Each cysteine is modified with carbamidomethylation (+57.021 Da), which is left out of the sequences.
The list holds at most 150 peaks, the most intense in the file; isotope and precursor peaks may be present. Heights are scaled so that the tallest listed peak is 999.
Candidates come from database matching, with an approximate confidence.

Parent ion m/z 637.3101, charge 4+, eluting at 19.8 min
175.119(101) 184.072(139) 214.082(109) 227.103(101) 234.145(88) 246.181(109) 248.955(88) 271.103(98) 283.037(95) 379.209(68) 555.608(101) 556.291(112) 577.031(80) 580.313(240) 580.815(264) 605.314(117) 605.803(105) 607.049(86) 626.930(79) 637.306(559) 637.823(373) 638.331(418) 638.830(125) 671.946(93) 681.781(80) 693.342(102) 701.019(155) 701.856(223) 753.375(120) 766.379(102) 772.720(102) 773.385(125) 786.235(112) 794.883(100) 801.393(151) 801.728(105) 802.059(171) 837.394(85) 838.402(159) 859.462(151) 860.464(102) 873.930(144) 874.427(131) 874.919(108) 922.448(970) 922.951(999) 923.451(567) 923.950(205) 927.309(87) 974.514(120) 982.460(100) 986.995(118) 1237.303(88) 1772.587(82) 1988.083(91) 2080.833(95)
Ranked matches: {"GSSGGTGAKPASGEQDSGRPATSTLNR": "probable, 90%"}
Modifications: none; Chemical formula: C100H168N36O42; Intensity explained: 60%; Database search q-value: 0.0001; Protein's organism: Sparus aurata; Measured neutral mass: 2545.211 Da
Fragment ions:
  175.119 y1
  214.082 b3-H2O
  271.103 b4-H2O
  580.313 y11++
  580.815 y11++ iso1
  637.306 parent++++
  693.342 y13-NH3++
  701.856 y13++
  753.375 y23+++
  766.379 y14++
  794.883 y15++
  801.393 y25+++
  801.728 y25+++ iso1
  802.059 y25+++ iso2
  838.402 y16++
  859.462 y8
  860.464 y8 iso1
  873.930 y17++
  874.427 y17++ iso1
  922.448 y18++
  922.951 y18++ iso1
  923.451 y18++ iso2
  923.950 y18++ iso3

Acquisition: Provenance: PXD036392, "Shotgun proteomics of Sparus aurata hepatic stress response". Source organism: Sparus aurata. The sample: material: liver; trial: overcrowding; time: 54 days. The protein sample was treated with trypsin for digestion. Mass spectrometer used: Q Exactive.